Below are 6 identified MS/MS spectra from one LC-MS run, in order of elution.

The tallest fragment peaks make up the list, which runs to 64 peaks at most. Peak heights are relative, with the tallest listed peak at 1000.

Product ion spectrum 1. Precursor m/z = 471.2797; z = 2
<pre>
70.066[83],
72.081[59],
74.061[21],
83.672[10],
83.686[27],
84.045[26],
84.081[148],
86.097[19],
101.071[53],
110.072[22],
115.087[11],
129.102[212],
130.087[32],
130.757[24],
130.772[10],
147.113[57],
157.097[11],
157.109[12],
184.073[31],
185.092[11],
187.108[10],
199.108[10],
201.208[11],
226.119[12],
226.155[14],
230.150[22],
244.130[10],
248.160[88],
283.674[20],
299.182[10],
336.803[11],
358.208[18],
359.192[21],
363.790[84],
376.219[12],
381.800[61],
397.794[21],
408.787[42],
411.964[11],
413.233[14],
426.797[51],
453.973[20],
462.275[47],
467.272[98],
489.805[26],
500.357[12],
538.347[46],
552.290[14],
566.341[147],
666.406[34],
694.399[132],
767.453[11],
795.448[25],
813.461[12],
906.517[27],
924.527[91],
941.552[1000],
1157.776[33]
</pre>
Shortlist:
* RAAPAVQTK 99%
Molecular formula: C40H72N14O12
Bonds covered: 5 of 8
Fragment ions:
- Imm-P, 70.066
- Imm-V, 72.081
- Imm-T, 74.061
- Imm-Q-NH3, 84.045
- Imm-K-NH3, 84.081
- Imm-Q, 101.071
- y1-H2O, 129.102
- y1-NH3, 130.087
- y1, 147.113
- y2-H2O, 230.150
- y2, 248.160
- b6++, 283.674
- b3, 299.182
- y3-H2O, 358.208
- y3-NH3, 359.192
- y3, 376.219
- parent-H2O++, 462.275
- b5, 467.272
- a6, 538.347
- b6, 566.341
- a7, 666.406
- b7, 694.399
- a8, 767.453
- b8, 795.448
- parent, 941.552

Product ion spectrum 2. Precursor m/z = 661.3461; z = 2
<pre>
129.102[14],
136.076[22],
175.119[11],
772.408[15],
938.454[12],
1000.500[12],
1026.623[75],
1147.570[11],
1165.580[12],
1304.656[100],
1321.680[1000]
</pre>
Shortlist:
* RLNPQYPMFR 90%
Molecular formula: C60H92N18O14S
Bonds covered: 5 of 9
Fragment ions:
- Imm-Y, 136.076
- y1, 175.119
- b6, 772.408
- y7, 938.454
- b8, 1000.500
- b9, 1147.570
- y9, 1165.580
- parent, 1321.680

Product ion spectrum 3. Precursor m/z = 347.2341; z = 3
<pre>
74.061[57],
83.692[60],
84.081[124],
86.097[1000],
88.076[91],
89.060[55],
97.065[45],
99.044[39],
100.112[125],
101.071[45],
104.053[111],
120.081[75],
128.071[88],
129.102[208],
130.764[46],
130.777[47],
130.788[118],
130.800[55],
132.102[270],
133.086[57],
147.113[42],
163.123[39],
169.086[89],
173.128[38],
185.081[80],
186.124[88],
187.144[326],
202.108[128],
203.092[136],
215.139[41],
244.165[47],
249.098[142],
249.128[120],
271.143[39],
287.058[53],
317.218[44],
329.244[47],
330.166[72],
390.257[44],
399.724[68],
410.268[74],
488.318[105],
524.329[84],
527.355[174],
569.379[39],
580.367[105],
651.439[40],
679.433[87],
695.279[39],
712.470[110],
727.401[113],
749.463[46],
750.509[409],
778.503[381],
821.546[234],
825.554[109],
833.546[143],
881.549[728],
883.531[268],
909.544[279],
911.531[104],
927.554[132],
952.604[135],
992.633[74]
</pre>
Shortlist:
* TLLGKPLLGK 99%
Molecular formula: C49H90N12O12
Bonds covered: 5 of 9
Fragment ions:
- y1++, 74.061
- Imm-K-NH3, 84.081
- Imm-L/I, 86.097
- y1-H2O, 129.102
- y1, 147.113
- y2-H2O, 186.124
- a2, 187.144
- b2, 215.139
- y3, 317.218
- b8-NH3++, 410.268
- y5, 527.355
- y7, 712.470
- y8, 825.554

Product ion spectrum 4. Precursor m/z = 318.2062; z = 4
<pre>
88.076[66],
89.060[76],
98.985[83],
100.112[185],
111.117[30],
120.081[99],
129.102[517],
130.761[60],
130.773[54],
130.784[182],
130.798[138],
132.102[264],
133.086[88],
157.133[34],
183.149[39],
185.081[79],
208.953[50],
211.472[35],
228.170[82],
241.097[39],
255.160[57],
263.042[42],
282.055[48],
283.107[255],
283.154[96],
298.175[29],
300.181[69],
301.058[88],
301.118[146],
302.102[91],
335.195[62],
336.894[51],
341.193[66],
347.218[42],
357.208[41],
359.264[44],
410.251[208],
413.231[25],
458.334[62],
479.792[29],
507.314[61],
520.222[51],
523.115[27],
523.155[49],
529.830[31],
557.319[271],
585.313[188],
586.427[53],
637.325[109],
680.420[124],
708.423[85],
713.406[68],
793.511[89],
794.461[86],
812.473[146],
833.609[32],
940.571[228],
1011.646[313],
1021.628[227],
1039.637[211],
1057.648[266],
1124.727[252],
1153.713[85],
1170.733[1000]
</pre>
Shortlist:
* VPRSPFKVKVL 99%
Molecular formula: C61H104N16O13
Bonds covered: 6 of 10
Fragment ions:
- Imm-F, 120.081
- y1, 132.102
- int. PRS, 341.193
- b9+++, 347.218
- y3, 359.264
- y4, 458.334
- int. PRSPF, 585.313
- y5, 586.427
- int. PRSPFK, 713.406
- b7-H2O, 794.461
- b7, 812.473
- a9, 1011.646
- b9-H2O, 1021.628
- b9, 1039.637
- y10-NH3, 1153.713
- y10, 1170.733

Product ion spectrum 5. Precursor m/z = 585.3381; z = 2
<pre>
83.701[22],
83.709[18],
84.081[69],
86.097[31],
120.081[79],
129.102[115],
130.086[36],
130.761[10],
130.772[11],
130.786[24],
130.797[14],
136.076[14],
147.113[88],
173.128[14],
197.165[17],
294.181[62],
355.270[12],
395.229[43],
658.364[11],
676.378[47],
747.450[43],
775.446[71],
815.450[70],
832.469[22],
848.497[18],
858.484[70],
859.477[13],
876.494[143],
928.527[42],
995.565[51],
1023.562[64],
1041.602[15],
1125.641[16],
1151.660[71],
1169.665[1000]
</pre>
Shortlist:
* RLFGTTVTFK 90%
Molecular formula: C55H88N14O14
Bonds covered: 4 of 9
Fragment ions:
- Imm-K-NH3, 84.081
- Imm-L/I, 86.097
- Imm-F, 120.081
- y1-H2O, 129.102
- y1-NH3, 130.086
- y1, 147.113
- y2, 294.181
- y3, 395.229
- b6-H2O, 658.364
- b6, 676.378
- a7, 747.450
- b7, 775.446
- a8, 848.497
- b8-H2O, 858.484
- b8, 876.494
- a9, 995.565
- b9, 1023.562
- parent, 1169.665

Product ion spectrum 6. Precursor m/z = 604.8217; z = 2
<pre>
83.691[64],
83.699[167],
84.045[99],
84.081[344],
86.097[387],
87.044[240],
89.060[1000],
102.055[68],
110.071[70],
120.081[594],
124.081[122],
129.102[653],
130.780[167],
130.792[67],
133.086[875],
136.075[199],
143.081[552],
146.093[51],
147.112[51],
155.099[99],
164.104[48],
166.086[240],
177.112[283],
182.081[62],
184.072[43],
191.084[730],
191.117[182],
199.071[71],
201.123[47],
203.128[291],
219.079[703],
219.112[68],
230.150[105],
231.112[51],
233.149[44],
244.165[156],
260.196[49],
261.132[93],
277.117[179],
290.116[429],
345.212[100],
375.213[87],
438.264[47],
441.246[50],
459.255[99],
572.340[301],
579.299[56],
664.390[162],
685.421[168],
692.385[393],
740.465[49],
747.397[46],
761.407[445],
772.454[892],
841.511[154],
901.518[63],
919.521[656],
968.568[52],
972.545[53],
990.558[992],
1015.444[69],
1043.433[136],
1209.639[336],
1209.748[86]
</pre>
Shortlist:
* SMAFSILNTPK 99%
Molecular formula: C54H89N13O16S
Bonds covered: 9 of 10
Fragment ions:
- Imm-K-NH3, 84.081
- Imm-L/I, 86.097
- Imm-F, 120.081
- y1-H2O, 129.102
- y1, 147.112
- a2, 191.084
- int. AF-CO, 191.117
- int. SI, 201.123
- b2, 219.079
- int. AF, 219.112
- y2, 244.165
- b3, 290.116
- y3, 345.212
- y4-H2O, 441.246
- y4, 459.255
- y5, 572.340
- y6, 685.421
- y7, 772.454
- y8-H2O, 901.518
- y8, 919.521
- y9-H2O, 972.545
- y9, 990.558

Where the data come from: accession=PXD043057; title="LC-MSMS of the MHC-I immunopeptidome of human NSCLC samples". Taxonomy: Homo sapiens. The sample: material: lung tumor tissue; clinical group: non-small cell lung carcinoma; extract: MHC class I immunoprecipitation (W6/32), eluted peptides. Prep note: protease digestion skipped. The measurements were made on orbitrap.